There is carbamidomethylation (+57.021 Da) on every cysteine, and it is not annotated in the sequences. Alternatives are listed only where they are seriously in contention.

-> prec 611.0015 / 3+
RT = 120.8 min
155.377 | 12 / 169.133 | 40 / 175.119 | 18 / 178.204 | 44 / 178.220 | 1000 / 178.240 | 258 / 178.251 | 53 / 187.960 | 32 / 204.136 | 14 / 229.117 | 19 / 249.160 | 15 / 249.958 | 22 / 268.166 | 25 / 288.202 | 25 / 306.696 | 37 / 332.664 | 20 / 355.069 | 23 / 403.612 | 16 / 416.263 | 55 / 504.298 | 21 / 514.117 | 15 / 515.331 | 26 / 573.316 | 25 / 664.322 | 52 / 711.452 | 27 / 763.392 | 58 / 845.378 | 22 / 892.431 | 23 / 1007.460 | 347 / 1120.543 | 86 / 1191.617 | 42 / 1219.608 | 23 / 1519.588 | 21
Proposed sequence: RFSLCVEDLVPVAIGR
Estimated confidence: 0.99
Mods: only the fixed ones
Molecular formula: C81H135N23O23S
Monoisotopic mass: 1829.9822 Da
Error: +0.3 ppm
Bonds covered: 10 of 15
Neutral mass: 1829.983 Da
Interpreted peaks: y1 (175.12); internal PVA (268.17); y6^2 (306.70); b5^2 (332.66); y4 (416.26); b4 (504.30); y5 (515.33); b5 (664.32); y7 (711.45); b6 (763.39); b7 (892.43); b8 (1007.46); b9 (1120.54); a10 (1191.62); b10 (1219.61)

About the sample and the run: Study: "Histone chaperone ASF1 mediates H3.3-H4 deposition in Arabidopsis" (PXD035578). The sample is from Arabidopsis thaliana. Co-immunoprecipitation of epitope-tagged ASF1 from young inflorescences; urea digestion with Lys-C and trypsin; C18 desalting; 140 min nano-LC gradient on an in-house ReproSil C18 column; Orbitrap Fusion/Lumos MS/MS. Sample details: strain: Col-0; method: IP-MS, 140 min gradient, Orbitrap. The digesting enzyme was trypsin. Fragment ions were generated by HCD.